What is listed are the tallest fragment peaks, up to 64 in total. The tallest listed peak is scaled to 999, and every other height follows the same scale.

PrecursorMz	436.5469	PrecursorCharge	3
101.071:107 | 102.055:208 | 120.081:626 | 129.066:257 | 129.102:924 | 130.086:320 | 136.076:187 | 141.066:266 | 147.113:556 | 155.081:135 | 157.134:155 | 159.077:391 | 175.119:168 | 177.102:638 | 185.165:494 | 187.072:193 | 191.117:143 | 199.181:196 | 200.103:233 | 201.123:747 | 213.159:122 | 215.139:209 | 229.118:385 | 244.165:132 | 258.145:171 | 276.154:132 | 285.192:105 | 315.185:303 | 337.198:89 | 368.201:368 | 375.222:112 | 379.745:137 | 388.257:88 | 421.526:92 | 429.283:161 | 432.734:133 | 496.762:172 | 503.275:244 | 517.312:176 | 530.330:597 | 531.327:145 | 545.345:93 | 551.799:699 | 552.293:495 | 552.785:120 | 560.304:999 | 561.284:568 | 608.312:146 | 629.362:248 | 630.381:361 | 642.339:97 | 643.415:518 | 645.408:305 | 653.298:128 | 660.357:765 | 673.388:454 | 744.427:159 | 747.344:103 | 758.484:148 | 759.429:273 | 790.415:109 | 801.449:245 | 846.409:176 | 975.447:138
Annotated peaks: 147.113 is y1; 276.154 is y2; 375.222 is y3; 432.734 is y7++; 496.762 is y8++; 561.284 is y9++; 187.072 is b2; 129.102 is y1-H2O; 130.086 is y1-NH3; 258.145 is y2-H2O; 159.077 is a2; 101.071 is immonium Q; 102.055 is immonium E; 120.081 is immonium F
Top candidate: GEEQDRFAVEK (confidence 0.99)
Error: +2.7 ppm | Share of listed intensity explained: 25% | Bond coverage: 6 of 10 | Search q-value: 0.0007 | Protein's organism: Cellulophaga lytica | Measured neutral mass: 1306.619 Da
Probable co-eluting peptide: AGAIGDIQK (2+, m/z 436.74): 129.066 is b2; 200.103 is b3; 388.257 is y3; 560.304 is y5; 673.388 is y6; 744.427 is y7; 801.449 is y8

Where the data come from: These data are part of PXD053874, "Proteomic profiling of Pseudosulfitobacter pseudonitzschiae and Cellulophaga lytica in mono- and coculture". The study covers Cellulophaga lytica and Pseudosulfitobacter pseudonitzschiae. Recorded for this sample: material: cells from agar colonies; medium: RMAR agar (1.2% agar). The digestion used trypsin. Setup: Orbitrap Exploris 480, HCD.